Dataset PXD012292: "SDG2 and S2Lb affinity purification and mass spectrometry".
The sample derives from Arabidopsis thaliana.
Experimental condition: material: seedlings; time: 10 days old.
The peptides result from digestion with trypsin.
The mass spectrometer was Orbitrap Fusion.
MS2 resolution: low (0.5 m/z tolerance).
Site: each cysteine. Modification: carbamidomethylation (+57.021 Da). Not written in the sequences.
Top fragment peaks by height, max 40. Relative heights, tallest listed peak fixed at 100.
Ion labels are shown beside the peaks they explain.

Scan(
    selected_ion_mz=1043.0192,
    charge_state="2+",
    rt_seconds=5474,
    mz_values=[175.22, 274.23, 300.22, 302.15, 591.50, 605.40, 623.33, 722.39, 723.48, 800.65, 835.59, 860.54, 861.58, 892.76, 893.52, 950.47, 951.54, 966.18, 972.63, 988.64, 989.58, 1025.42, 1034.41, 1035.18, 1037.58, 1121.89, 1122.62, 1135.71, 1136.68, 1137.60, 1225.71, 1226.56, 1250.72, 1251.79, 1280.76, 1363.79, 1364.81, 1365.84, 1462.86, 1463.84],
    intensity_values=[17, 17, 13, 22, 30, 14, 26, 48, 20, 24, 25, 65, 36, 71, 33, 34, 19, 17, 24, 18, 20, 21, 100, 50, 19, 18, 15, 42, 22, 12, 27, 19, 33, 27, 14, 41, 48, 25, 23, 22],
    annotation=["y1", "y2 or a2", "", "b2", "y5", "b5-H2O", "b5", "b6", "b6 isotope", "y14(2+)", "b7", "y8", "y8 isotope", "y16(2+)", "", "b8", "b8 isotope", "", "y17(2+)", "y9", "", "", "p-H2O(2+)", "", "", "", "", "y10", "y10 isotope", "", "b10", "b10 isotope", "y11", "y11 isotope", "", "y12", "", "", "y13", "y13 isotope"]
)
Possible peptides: {"[Acetyl]-VCPSHVLDFQPGDAFVVR": "fairly high"}
Modified residues: acetylation on the N-terminus; Precursor mass error: +4.3 ppm; Share of listed intensity explained: 74%; Cleavages seen: 11 of 17; Order taken from the database: P3-S4, P11-D13, A14-V17